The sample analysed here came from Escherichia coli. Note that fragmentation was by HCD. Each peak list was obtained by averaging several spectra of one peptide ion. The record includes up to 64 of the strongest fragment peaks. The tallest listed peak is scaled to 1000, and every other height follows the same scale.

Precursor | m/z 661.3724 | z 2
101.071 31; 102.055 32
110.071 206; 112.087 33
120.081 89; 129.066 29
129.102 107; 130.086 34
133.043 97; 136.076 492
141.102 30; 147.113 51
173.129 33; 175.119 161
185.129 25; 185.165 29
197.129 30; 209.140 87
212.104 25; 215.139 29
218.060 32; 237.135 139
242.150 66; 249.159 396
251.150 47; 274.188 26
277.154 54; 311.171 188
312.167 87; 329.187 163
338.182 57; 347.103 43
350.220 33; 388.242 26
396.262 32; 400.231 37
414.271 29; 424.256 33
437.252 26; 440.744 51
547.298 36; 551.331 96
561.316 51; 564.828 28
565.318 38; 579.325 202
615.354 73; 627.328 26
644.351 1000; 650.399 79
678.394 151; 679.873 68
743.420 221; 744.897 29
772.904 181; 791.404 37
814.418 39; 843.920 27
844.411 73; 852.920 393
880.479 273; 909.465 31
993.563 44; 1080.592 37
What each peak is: a2 = 101.07, Imm-H = 110.07, Imm-R-NH3 = 112.09, Imm-F = 120.08, b2 = 129.07, y1 = 175.12, int VP = 197.13, int HV-CO = 209.14, int HV = 237.14, b3 = 242.15, int IH = 251.15, b4-H2O = 311.17, y3-NH3 = 312.17, int SIH = 338.18, int IHV = 350.22, y4 = 400.23, b5-H2O = 424.26, int SIHV = 437.25, y8 2+ = 440.74, y5 = 547.30, a6 = 551.33, b6-H2O = 561.32, b6 = 579.33, y6-NH3 = 627.33, y6 = 644.35, a7 = 650.40, b7 = 678.39, y7 = 743.42, y8 = 880.48, y10 = 1080.59
Suggested sequence: AGLSIHVPFAPGR, probability 99%
Modifications: none | Formula: C61H96N18O15 | Calculated monoisotopic mass: 1320.7303 Da | From protein: Catalase-peroxidase (katG, P13029) | Species: Escherichia coli